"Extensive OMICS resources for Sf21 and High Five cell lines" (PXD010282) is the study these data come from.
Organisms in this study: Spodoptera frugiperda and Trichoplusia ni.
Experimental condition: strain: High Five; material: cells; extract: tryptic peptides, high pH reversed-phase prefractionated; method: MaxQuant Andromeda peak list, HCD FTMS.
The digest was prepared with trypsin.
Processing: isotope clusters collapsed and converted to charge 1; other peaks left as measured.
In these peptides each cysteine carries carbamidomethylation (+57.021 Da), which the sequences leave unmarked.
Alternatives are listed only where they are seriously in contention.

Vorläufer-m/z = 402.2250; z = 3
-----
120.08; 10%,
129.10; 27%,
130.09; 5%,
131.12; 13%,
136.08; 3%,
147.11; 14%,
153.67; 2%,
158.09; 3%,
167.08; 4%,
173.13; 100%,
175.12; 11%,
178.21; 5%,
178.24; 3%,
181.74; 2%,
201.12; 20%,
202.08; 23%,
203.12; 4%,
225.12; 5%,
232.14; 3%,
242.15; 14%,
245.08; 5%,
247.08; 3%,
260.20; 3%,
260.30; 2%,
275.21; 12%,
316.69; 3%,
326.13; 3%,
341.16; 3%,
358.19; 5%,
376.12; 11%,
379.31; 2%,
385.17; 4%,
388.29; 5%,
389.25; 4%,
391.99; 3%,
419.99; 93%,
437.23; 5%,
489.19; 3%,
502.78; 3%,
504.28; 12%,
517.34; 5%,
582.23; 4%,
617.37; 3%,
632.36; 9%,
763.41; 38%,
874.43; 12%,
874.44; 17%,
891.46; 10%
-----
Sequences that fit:
- SILQMDELKK	very high, 99%
Mods: none
Formula: C52H93N13O17S
Monoisotopic mass: 1203.6533 Da
Mass error: -0.1 ppm
Explained intensity: 54%
Measured neutral mass: 1203.653 Da
Order not fixed by the main ion series: S1-I2
Fragment ions:
-----
120.08; 10% "?",
129.10; 27% "y1-H2O",
130.09; 5% "y1-NH3",
131.12; 13% "?",
136.08; 3% "?",
147.11; 14% "y1",
153.67; 2% "?",
158.09; 3% "?",
167.08; 4% "?",
173.13; 100% "a2",
175.12; 11% "?",
178.21; 5% "?",
178.24; 3% "?",
181.74; 2% "?",
201.12; 20% "b2",
202.08; 23% "?",
203.12; 4% "?",
225.12; 5% "?",
232.14; 3% "?",
242.15; 14% "LQ internal",
245.08; 5% "DE internal",
247.08; 3% "MD internal",
260.20; 3% "?",
260.30; 2% "?",
275.21; 12% "y2",
316.69; 3% "y5++",
326.13; 3% "?",
341.16; 3% "?",
358.19; 5% "?",
376.12; 11% "MDE internal",
379.31; 2% "?",
385.17; 4% "?",
388.29; 5% "y3",
389.25; 4% "?",
391.99; 3% "?",
419.99; 93% "?",
437.23; 5% "y7-H2O++",
489.19; 3% "?",
502.78; 3% "y8++",
504.28; 12% "?",
517.34; 5% "y4",
582.23; 4% "?",
617.37; 3% "?",
632.36; 9% "y5",
763.41; 38% "y6",
874.43; 12% "y7-NH3",
874.44; 17% "?",
891.46; 10% "y7"
-----